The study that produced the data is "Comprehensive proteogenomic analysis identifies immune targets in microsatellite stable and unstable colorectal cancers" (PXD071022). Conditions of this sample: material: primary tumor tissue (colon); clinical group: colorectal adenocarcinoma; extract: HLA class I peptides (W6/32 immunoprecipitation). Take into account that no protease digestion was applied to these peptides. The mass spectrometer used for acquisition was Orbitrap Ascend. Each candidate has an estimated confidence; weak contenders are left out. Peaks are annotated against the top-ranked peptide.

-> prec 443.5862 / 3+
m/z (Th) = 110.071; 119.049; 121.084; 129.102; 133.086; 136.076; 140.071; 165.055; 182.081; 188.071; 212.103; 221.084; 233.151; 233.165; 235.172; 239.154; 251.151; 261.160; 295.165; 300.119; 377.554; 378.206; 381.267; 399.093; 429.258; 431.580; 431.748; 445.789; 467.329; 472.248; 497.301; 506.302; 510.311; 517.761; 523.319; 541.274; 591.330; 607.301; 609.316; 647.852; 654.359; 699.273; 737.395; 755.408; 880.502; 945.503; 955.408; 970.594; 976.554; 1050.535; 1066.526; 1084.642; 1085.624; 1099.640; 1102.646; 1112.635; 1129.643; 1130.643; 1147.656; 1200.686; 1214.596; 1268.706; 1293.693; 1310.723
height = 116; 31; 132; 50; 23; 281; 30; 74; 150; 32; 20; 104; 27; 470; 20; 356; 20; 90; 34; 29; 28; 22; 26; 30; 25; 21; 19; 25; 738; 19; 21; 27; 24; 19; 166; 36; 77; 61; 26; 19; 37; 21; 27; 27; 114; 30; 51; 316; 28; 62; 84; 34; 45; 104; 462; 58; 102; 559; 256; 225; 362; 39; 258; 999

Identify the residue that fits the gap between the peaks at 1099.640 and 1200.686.
Between the peaks lies a gap of 101.046, matching threonine (T), for which the residue mass is 101.048.

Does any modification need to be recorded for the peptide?
The answer is no.

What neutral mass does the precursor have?
First m/z − 1.00728, then × 3: 1327.737 Da.

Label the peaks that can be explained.
182.081 y1 | 429.258 y6++ | 970.594 y7 | 1099.640 y8 | 1200.686 y9 | 212.103 b2-H2O | 880.502 b7-NH3 | 497.301 b8-NH3++ | 1130.643 b9-NH3 | 110.071 immonium H | 136.076 immonium Y

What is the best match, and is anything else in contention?
QTEIRLRLHY
Est. probability: 0.99

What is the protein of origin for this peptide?
Glycerophosphocholine phosphodiesterase GPCPD1 (GPCPD1, Q9NPB8), residues 130 to 139.

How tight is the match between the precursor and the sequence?
Referenced to the computed m/z of 443.5860, the error is +0.5 ppm.

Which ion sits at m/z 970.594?
Peak at m/z 970.594, assigned y7: the last 7 residues (IRLRLHY), charge 1+.

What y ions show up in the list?
y1, y6, y7, y8 and y9.